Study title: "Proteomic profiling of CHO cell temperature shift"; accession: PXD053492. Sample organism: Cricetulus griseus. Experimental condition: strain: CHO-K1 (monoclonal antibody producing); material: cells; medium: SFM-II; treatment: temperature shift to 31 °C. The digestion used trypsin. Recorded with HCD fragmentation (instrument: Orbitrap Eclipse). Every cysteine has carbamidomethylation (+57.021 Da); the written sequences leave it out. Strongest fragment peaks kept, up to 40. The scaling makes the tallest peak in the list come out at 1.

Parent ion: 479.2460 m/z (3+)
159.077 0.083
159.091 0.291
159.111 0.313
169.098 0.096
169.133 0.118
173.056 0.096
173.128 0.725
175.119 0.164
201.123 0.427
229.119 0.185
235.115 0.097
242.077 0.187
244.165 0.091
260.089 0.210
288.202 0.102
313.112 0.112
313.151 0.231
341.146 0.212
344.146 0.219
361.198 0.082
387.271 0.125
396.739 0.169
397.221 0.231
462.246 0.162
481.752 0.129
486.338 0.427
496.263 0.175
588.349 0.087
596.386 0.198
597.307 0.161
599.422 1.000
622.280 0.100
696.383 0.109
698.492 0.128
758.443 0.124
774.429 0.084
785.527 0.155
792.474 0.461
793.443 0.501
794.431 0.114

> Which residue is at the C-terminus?
Arginine, R.

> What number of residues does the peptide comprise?
12 amino acid residues.

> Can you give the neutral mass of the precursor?
1434.716 Da, the result of (m/z minus 1.00728) times 3.

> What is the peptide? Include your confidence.
LDDIWPVTPHSR
Estimated probability: 99%

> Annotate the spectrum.
159.09 → W immonium
175.12 → y1
201.12 → a2
229.12 → b2
344.15 → b3
397.22 → y7^2+
481.75 → y8-NH3^2+
496.26 → y4
597.31 → y5
696.38 → y6
Another precursor seems to contribute: GDSVIVVLR (2+), giving b2 173.06, b3 260.09, y2 288.20, y3 387.27, y4 486.34, y5 599.42, y6 698.49, y7 785.53